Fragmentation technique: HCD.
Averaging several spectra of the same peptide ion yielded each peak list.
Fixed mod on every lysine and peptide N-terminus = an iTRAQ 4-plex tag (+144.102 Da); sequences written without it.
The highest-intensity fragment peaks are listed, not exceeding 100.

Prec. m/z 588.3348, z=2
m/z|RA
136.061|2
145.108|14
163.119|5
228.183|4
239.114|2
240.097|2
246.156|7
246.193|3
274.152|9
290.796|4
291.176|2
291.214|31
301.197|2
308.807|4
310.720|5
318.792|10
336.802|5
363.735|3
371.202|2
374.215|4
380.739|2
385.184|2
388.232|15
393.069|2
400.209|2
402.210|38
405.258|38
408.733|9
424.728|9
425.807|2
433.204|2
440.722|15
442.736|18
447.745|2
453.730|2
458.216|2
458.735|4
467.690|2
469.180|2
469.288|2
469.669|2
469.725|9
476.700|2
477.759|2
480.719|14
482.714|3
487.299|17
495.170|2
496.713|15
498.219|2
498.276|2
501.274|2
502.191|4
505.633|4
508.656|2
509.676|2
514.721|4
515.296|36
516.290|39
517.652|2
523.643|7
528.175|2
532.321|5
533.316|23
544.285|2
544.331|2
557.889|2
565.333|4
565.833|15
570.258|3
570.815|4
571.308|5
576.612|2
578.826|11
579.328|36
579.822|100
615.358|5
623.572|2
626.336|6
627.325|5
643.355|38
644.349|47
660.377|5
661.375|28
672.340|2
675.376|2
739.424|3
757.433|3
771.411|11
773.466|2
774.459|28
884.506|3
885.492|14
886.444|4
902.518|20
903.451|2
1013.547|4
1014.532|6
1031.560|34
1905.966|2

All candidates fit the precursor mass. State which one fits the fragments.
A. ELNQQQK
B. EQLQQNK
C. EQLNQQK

Candidate B: EQLQQNK. How many b and y ions match? 5 for A, 11 for B and 7 for C.

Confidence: 0.99
Annotation: 579.822 (prec-NH3++), 644.349 (y4-NH3), 516.290 (y3-NH3), 405.258 (y2), 643.355 (b4), 402.210 (b2), 579.328 (prec-H2O++), 515.296 (b3), 291.214 (y1), 774.459 (y5), 661.375 (y4), 533.316 (y3), 902.518 (y6), 487.299 (a3), 388.232 (y2-NH3), 145.108 (intact tag), 885.492 (y6-NH3), 771.411 (b5), 274.152 (b1), 246.156 (a1), 615.358 (a4), 374.215 (a2), 757.433 (y5-NH3), 385.184 (b2-NH3)